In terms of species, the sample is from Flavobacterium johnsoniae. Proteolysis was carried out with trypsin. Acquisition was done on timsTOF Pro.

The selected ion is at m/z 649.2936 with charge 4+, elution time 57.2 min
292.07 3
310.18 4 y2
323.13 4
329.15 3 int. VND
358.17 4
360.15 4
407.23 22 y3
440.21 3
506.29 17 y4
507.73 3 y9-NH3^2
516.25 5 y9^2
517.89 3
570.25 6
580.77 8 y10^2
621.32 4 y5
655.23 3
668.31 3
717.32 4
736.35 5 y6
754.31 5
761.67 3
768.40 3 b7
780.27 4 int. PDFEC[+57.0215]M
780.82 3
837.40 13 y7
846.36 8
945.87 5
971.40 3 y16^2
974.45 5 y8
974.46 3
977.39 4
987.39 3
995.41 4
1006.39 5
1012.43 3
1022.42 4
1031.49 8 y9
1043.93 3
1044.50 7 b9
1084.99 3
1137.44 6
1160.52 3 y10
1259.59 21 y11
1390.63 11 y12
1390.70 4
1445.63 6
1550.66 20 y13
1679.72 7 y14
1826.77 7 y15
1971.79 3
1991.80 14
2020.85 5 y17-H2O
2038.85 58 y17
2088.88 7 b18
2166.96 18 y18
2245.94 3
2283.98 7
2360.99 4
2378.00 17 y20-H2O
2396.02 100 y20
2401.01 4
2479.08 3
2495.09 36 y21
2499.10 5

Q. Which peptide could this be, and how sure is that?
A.
- VVNDKPDFEC[+57.0215]MVEGHTDDVPYK, 0.99